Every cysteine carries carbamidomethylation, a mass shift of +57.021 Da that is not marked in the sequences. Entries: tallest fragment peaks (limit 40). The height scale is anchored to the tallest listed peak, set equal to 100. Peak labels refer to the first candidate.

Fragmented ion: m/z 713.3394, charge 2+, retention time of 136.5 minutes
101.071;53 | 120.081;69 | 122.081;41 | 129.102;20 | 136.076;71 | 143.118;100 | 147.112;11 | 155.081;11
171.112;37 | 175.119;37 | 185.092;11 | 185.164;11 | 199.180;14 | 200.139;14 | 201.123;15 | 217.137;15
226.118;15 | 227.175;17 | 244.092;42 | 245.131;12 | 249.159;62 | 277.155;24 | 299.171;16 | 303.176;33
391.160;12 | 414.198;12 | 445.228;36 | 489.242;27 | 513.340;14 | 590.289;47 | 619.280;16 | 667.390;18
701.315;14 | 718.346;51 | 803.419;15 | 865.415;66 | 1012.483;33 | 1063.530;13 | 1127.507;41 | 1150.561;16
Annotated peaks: Q immonium = 101.071, F immonium = 120.081, a_2+ = 143.118, b_2+ = 171.112, y_1+ = 175.119, internal-QD = 244.092, b_3+ = 299.171, y_2+ = 303.176, internal-QDF = 391.160, b_4+ = 414.198, y_4+ = 489.242, y_5+ = 590.289, y_10-H2O++ = 619.280, y_6-NH3+ = 701.315, y_6+ = 718.346, y_7+ = 865.415, y_8+ = 1012.483, y_9+ = 1127.507
Rank 1: GIQDFFQTGEQR 99%
Formula: C62H92N18O21 | Calculated mass: 1424.6684 Da | Error: -2.9 ppm | Backbone bonds with an ion: 9 of 11 | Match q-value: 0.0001 | Measured neutral mass: 1424.664 Da

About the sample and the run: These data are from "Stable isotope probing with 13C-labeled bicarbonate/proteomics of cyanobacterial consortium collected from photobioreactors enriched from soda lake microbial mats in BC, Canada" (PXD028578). The sample: organism: cyanobacterial consortium (Candidatus Phormidium alkaliphilum with heterotrophic bacteria); material: cell pellet; treatment: 13C-bicarbonate (2% 13C); setting: stirred photobioreactor, 16:8 h light:dark. Proteins were cut into peptides with trypsin. Acquisition: HCD on Q Exactive.